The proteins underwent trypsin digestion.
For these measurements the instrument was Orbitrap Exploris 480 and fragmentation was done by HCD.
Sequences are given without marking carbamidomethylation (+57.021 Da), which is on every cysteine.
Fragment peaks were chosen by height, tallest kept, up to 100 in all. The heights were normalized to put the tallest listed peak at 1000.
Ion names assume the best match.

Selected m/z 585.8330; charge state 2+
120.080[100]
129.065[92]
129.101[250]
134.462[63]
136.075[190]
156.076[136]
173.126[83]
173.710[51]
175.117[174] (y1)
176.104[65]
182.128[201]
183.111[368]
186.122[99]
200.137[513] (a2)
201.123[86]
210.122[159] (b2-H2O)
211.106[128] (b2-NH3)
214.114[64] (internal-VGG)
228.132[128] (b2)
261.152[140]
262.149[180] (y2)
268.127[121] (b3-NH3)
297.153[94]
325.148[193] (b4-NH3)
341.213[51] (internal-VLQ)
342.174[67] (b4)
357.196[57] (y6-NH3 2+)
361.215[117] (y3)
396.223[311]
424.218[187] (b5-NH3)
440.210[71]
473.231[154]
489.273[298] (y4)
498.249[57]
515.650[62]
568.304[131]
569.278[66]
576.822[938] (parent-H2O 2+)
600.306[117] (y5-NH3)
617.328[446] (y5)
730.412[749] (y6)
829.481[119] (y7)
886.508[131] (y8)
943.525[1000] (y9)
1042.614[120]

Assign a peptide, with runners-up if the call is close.
QVGGVLQQVSR (confidence 0.99)

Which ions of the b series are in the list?
b2 and b4.

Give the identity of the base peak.
m/z 943.525 represents y9, namely the last 9 residues (GGVLQQVSR), charge 1+.